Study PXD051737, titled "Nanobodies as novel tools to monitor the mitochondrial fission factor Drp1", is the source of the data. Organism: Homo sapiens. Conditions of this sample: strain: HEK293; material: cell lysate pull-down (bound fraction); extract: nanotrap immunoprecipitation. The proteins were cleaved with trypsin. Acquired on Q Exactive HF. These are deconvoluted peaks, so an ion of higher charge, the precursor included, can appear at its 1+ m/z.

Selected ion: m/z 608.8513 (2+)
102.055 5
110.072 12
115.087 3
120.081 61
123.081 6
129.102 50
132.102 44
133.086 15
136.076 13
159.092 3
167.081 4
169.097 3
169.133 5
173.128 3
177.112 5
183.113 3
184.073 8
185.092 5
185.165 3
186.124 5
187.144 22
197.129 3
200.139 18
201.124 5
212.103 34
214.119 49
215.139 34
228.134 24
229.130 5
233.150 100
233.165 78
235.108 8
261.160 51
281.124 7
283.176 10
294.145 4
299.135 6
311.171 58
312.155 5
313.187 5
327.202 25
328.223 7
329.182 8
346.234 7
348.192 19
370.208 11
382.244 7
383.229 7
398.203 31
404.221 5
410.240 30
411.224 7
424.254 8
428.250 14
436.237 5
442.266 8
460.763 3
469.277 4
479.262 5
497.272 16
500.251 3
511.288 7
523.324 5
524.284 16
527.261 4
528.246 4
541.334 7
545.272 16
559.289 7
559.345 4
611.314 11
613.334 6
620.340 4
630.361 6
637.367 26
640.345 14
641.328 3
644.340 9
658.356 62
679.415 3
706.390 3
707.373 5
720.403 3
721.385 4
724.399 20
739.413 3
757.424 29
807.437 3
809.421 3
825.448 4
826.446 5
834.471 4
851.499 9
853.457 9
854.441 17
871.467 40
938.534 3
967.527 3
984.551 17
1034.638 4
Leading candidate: IFSPNVVNLTL
ID confidence: 0.99
Modifications: none
Precursor error: +1.4 ppm
Explained intensity: 72%
Protein's organism: Homo sapiens
Observed mass: 1215.688 Da
Order not shown by the fragments: I1-F2, P4-N5
Peak labels: 120.08 immonium F; 132.10 y1+; 167.08 int SP-H2O; 185.09 int SP; 186.12 int NV-CO; 200.14 int NL-CO; 212.10 int PN; 214.12 int NV; 215.14 y2-H2O+; 228.13 int NL; 233.15 y2+; 233.17 a2+; 235.11 int FS; 261.16 b2+; 281.12 int SPN-H2O; 299.14 int SPN; 311.17 int PNV; 313.19 int NVV; 327.20 int VNL; 328.22 y3-H2O+; 329.18 int NLT; 346.23 y3+; 348.19 b3+; 398.20 int SPNV; 410.24 int PNVV; 428.25 int VNLT; 442.27 y4-H2O+; 524.28 int PNVVN; 541.33 y5-H2O+; 559.29 b5+; 559.35 y5+; 630.36 a6+; 637.37 int PNVVNL; 640.35 b6-H2O+; 641.33 b6-NH3+; 658.36 b6+; 739.41 b7-H2O+; 757.42 b7+; 851.50 y8-H2O+; 853.46 b8-H2O+; 854.44 b8-NH3+; 871.47 b8+; 938.53 y9-H2O+; 967.53 b9-NH3+; 984.55 b9+